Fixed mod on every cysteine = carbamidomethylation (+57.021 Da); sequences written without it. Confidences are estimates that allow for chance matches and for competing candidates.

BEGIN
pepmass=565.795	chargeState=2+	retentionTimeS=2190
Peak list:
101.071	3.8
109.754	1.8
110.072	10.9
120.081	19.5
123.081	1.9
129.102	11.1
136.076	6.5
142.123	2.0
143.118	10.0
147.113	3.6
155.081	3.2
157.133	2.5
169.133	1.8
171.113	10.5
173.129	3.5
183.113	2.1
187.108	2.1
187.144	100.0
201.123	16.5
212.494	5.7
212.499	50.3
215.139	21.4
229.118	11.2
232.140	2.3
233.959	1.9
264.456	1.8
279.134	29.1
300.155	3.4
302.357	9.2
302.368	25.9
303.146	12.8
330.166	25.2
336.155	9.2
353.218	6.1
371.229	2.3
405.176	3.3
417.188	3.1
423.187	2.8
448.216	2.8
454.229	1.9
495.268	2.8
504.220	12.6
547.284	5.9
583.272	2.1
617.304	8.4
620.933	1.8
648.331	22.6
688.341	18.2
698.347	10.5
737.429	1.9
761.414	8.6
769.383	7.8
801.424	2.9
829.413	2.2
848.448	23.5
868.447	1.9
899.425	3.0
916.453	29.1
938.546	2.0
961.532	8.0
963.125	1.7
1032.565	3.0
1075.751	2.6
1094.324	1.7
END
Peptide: TIDIALSNHF - 99%
Mods: none; Formula: C51H79N13O16; Matched intensity: 48%; Bonds covered: 7 of 9; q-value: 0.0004; Neutral mass: 1129.575 Da; Cleavage: one end was not made by the enzyme
Annotated peaks:
immonium H: 110.072
immonium F: 120.081
int LS-CO: 173.129
int LS-H2O: 183.113
a2: 187.144
int LS: 201.123
b2: 215.139
int ID: 229.118
int DIA: 300.155
y2: 303.146
b3: 330.166
y3: 417.188
y4: 504.220
y5: 617.304
y6: 688.341
y7: 801.424
y8-NH3: 899.425
y8: 916.453

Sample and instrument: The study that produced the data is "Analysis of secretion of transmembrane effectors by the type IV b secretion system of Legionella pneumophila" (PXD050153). Source species: Legionella pneumophila. Proteolysis: trypsin. The mass spectrometer used was Q Exactive, with HCD as the fragmentation method.